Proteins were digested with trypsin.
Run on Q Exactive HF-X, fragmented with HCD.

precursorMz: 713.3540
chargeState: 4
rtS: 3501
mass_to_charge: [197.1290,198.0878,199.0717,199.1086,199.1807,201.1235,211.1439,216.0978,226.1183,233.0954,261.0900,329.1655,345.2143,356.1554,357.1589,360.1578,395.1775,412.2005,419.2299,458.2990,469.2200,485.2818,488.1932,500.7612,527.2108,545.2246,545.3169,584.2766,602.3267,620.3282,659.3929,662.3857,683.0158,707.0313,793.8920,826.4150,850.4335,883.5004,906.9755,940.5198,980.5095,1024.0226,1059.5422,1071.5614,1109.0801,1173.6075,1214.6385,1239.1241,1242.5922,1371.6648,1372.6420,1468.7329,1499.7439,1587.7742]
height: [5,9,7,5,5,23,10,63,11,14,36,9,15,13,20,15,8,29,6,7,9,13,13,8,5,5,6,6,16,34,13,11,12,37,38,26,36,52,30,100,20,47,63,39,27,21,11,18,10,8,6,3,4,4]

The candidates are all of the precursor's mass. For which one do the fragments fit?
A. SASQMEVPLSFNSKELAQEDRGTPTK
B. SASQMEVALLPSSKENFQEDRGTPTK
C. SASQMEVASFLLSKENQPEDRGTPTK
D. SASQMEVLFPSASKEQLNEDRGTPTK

Option C. Matched b and y ions per candidate: 7 for A, 9 for B, 17 for C and 7 for D.

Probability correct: 0.99
Fragment annotation: 345.2143 y3 | 659.3929 y6 | 500.7612 y9^2+ | 1242.5922 y11 | 1371.6648 y12 | 1499.7439 y13 | 793.8920 y14^2+ | 850.4335 y15^2+ | 906.9755 y16^2+ | 980.5095 y17^2+ | 1024.0226 y18^2+ | 683.0158 y18^3+ | 1059.5422 y19^2+ | 1109.0801 y20^2+ | 1173.6075 y21^2+ | 1239.1241 y22^2+ | 826.4150 y22^3+ | 356.1554 b4-H2O | 360.1578 MEV internal | 419.2299 ASFL internal